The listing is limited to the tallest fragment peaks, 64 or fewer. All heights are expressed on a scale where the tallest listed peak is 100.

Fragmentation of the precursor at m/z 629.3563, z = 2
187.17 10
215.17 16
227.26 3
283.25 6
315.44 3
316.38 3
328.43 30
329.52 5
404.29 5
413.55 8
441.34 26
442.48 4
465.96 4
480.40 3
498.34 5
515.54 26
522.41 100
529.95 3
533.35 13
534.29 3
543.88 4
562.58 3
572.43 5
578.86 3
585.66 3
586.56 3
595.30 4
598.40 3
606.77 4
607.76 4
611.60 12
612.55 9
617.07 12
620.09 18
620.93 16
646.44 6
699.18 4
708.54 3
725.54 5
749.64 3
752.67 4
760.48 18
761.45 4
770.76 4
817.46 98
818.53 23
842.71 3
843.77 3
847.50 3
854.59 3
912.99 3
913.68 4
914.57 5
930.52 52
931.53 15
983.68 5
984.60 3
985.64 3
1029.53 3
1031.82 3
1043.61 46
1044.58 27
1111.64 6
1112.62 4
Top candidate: TIIIGNIEEGAK
Conf.: 99%
Chemical formula: C55H96N14O19
Theoretical neutral mass: 1256.6976 Da
Intensity explained: 73%
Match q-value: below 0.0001
Stretches of unproven order: G10-A11
Interpreted peaks:
a2 187.17
b2 215.17
b3 328.43
y4 404.29
b4 441.34
b4 iso1 442.48
b5-H2O 480.40
b5 498.34
y10^2 522.41
y5 533.35
y5 iso1 534.29
y11^2 578.86
b6-NH3 595.30
y6 646.44
b7-NH3 708.54
b7 725.54
y7 760.48
y7 iso1 761.45
y8 817.46
y8 iso1 818.53
b8 854.59
y9 930.52
y9 iso1 931.53
b9 983.68
b9 iso1 984.60
y10 1043.61
y10 iso1 1044.58
b11 1111.64
b11 iso1 1112.62

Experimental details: The study's record names Bathymodiolus thermophilus and Bathymodiolus azoricus. Sample details: material: gill tissue. Enzymatic digestion was performed using trypsin. Low-resolution MS/MS; allow 0.5 m/z on fragment masses.